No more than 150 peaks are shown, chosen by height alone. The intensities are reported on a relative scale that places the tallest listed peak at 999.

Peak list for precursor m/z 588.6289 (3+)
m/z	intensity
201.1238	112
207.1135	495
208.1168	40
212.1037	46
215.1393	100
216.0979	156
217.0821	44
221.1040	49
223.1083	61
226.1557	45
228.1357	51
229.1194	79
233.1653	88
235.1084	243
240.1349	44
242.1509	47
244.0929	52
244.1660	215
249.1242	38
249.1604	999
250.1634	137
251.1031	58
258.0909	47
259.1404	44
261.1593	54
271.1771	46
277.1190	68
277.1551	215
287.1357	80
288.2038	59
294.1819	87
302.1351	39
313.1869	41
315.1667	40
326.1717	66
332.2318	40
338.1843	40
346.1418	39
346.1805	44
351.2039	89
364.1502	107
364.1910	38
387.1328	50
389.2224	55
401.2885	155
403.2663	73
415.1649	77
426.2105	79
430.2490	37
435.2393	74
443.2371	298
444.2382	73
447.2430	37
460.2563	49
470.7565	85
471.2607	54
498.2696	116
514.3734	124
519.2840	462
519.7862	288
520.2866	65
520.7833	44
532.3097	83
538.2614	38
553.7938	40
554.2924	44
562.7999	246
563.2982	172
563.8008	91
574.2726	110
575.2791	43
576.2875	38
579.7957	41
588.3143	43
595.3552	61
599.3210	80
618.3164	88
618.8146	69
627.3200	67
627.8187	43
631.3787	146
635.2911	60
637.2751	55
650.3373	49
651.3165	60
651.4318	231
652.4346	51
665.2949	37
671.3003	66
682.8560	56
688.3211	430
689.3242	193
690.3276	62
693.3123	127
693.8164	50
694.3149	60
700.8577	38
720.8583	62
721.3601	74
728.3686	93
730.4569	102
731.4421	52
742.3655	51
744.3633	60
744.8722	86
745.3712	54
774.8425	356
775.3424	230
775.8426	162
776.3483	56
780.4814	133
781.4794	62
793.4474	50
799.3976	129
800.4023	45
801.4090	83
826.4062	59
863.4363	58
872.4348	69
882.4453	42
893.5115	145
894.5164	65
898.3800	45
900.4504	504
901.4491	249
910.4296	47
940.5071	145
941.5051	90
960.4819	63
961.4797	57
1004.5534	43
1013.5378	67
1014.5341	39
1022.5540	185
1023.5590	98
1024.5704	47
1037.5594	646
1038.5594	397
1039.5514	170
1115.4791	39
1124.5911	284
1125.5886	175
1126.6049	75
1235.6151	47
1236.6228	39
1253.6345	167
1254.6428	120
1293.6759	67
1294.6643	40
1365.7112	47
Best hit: IYSFESPC(cam)EHILLR - 90%
Calculated monoisotopic mass: 1762.8712 Da | Cleavages seen: 11 of 13 | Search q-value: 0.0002 | From protein: Hemocytin (LOC113515727, A0ABM3N1K1) | Location: 399-412 | Taxon: Galleria mellonella | Order not shown by the fragments: I1-Y2, L13-R14
Ion assignments:
249.1604  a2
1037.5594  y8
519.2840  y8^2
1038.5594  y8 iso1
519.7862  y8^2 iso1
1124.5911  y9
562.7999  y9^2
651.4318  y5
277.1551  b2
1125.5886  y9 iso1
563.2982  y9^2 iso1
1253.6345  y10
401.2885  y3
940.5071  y7
250.1634  a2 iso1
780.4814  y6
514.3734  y4
1254.6428  y10 iso1
364.1502  int SFE
563.8008  y9^2 iso2
941.5051  y7 iso1
618.3164  y10-18^2
470.7565  y7^2
618.8146  y10-18^2 iso1
627.3200  y10^2
520.2866  y8^2 iso2
781.4794  y6 iso1
288.2038  y2
637.2751  int PC(cam)EHI
652.4346  y5 iso1
387.1328  int PC(cam)E
1235.6151  y10-18
271.1771  y2-17
346.1805  b3-18
554.2924  y9-18^2 iso1
520.7833  y8^2 iso3
627.8187  y10^2 iso1
882.4453  prec^2
553.7938  y9-18^2
346.1418  int SFE-18
1236.6228  y10-18 iso1
364.1910  b3
700.8577  y11^2
Likely co-fragmented peptide: TGGAIADGVEYVVEAGKK/3 at m/z 588.65, with b3 216.0979, b4 287.1357, y3 332.2318, y4 403.2663, b6 471.2607, y5 532.3097, y6 631.3787, y8 893.5115, y9 1022.5540, y12 1293.6759

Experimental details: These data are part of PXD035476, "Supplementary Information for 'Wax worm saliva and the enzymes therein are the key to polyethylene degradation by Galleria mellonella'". Sample origin: Galleria mellonella. The study asks whether wax worm (Galleria mellonella larva) saliva and its enzymes oxidize and depolymerize polyethylene. Saliva proteins were profiled by shotgun proteomics, and fractions from size exclusion and ion exchange chromatography were analysed to narrow down candidate oxidases. Conditions of this sample: material: saliva; time: larva; medium: beeswax. enzyme=trypsin. Instrument of acquisition: Q Exactive HF.